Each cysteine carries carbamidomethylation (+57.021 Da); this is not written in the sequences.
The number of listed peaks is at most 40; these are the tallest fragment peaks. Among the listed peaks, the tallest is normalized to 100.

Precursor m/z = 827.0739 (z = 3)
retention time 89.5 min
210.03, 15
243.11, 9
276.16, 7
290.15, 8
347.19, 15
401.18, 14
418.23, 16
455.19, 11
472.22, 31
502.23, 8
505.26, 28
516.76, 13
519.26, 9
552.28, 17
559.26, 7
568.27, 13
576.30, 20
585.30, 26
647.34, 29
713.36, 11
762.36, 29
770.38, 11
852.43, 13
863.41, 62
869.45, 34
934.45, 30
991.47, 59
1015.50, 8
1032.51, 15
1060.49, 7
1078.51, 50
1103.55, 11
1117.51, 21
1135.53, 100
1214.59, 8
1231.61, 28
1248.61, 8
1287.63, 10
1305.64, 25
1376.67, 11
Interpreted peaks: 276.16: y2 | 347.19: y3 | 418.23: y4 | 505.26: y5 | 576.30: y6 | 647.34: y7 | 762.36: y8 | 863.41: y9 | 934.45: y10 | 991.47: y11 | 1078.51: y12 | 1135.53: y13 | 568.27: y13++ | 1248.61: y14 | 1305.64: y15 | 1376.67: y16 | 401.18: b4 | 472.22: b5 | 585.30: b6 | 713.36: b7 | 770.38: b8 | 869.45: b9 | 1032.51: b10 | 1103.55: b11 | 1231.61: b13 | 1060.49: y12-H2O | 1117.51: y13-H2O | 1287.63: y15-H2O | 455.19: b5-NH3 | 852.43: b9-NH3 | 1015.50: b10-NH3 | 1214.59: b13-NH3 | 243.11: int NQ
Best match: ASNQAIQGVYAAGLGSGATDAASAAEK [99%]
Mods: none
Bond coverage: 22 of 26
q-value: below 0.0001
Precursor neutral mass: 2478.200 Da
Stretches of unproven order: A1-Q4, E26-K27

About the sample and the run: Protease used: trypsin. Analysis was carried out on Q Exactive.